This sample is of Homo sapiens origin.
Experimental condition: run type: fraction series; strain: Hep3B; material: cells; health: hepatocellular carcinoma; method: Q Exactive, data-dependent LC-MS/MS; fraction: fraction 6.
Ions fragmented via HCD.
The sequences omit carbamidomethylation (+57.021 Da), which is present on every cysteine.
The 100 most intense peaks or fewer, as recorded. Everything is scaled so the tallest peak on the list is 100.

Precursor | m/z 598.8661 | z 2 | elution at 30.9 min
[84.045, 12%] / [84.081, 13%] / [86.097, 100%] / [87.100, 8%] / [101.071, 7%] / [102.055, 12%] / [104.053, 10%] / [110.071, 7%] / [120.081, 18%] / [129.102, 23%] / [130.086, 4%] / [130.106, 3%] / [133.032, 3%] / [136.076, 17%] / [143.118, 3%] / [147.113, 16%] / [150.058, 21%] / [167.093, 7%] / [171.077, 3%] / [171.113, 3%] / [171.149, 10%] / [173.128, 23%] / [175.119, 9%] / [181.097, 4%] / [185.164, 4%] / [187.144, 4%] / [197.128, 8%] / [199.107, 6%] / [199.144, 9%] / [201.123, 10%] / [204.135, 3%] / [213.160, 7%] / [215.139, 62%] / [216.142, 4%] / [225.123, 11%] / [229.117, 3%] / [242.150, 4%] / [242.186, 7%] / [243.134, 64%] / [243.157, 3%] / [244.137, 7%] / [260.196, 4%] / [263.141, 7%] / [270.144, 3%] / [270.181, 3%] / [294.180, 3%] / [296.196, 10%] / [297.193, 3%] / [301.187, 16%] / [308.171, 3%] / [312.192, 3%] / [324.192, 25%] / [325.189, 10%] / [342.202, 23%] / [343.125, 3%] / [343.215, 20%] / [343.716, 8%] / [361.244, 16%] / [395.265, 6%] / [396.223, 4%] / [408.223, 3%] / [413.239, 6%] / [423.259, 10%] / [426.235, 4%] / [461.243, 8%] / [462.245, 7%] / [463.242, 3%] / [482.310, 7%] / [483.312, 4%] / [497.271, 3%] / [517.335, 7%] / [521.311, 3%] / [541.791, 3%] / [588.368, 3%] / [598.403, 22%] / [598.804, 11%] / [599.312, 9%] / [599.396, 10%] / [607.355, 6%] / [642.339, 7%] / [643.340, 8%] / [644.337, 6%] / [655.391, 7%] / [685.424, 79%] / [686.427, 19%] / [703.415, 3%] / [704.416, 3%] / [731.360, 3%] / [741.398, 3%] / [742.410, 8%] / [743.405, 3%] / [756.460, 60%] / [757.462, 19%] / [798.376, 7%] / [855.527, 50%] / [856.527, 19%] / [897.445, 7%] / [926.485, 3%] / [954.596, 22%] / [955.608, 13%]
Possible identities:
  ELVVAPAGVTLK [confident]
PTMs: none | Monoisotopic mass: 1195.7176 Da | Precursor error: +0.0 ppm | Explained intensity: 69% | From protein: Inosine-5'-monophosphate dehydrogenase 1 (IMPDH1, P20839) | Location: 184-195 | Precursor neutral mass: 1195.718 Da | Residues the ladder does not order: E1-L2, G8-V9
Labelled peaks:
ion	m/z
immonium L/I	86.097
y7	685.424
b2	243.134
a2	215.139
y8	756.460
y9	855.527
b3-H2O	324.192
internal-VT-CO	173.128
y1-H2O	129.102
b3	342.202
y10	954.596
y7^2+	343.215
y7 13C	686.427
y8 13C	757.462
y9 13C	856.527
y1	147.113
y3	361.244
immonium K-NH3	84.081
y10 13C	955.608
a1	102.055
immonium E-H2O	84.045
b2-H2O	225.123
internal-VT	201.123
internal-VV-CO	171.149
b4-H2O	423.259
internal-PAGV	325.189
internal-VV	199.144
y7^2+ 13C	343.716
immonium L/I 13C	87.100
internal-LV	213.160
y2-H2O	242.186
b2 13C	244.137
y5	517.335
y1-NH3	130.086
a2 13C	216.142
internal-PAGVT	426.235
internal-LV-CO	185.164
y2	260.196
internal-VVA	270.181
internal-VA-CO	143.118
internal-VA	171.113
y6	588.368
y1-H2O 13C	130.106